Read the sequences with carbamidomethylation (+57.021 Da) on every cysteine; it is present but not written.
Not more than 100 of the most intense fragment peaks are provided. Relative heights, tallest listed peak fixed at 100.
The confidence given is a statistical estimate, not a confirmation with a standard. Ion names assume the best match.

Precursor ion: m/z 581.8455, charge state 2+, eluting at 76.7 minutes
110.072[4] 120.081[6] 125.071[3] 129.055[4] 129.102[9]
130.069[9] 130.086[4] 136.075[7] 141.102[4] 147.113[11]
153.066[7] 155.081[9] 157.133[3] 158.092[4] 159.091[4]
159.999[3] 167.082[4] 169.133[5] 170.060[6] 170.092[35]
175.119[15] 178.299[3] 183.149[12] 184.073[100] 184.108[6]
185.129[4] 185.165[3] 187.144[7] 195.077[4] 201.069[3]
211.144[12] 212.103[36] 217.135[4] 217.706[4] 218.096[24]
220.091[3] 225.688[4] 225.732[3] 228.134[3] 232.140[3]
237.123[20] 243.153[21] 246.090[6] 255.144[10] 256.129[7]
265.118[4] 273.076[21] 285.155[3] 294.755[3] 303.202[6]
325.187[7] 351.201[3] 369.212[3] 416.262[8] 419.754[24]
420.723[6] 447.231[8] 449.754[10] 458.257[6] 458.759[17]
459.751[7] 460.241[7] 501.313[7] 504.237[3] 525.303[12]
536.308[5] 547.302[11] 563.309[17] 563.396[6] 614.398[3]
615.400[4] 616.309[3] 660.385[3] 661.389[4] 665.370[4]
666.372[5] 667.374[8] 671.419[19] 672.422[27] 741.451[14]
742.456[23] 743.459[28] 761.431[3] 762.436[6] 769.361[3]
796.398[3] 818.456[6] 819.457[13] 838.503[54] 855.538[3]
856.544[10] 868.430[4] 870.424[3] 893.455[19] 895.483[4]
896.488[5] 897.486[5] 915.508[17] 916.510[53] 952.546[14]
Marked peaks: 147.113 [y1+ +K], 303.202 [y3+ +GV], 741.451 [y7+], 838.503 [y8+ +P], 419.754 [y8++], 952.546 [y9+ +N], 525.303 [y10++ +P], 211.144 [b2+ +LP], 325.187 [b3+ +N], 129.102 [y1-H2O+], 130.086 [y1-NH3+], 183.149 [a2+]
Rank 1: LPNPPLLDGVK, probability 0.99
Molecular formula: C54H91N13O15 | Matched intensity: 17% | Bonds covered: 6 of 10 | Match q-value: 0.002 | Observed mass: 1161.676 Da | Order taken from the database: P5-D8, G9-V10

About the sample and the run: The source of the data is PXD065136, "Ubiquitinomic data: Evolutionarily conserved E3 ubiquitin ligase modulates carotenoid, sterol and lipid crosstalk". Source species: Phaffia rhodozyma. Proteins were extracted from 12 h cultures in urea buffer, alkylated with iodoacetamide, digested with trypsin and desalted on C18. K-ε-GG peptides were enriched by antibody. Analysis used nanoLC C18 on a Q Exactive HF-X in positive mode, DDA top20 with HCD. Conditions of this sample: strain: CBS 6938; material: cells; time: 12 h culture; extract: K-ε-GG ubiquitin remnant peptide enrichment. Enzymatic digestion was performed using trypsin. MS instrument: Q Exactive HF-X | fragmentation: HCD.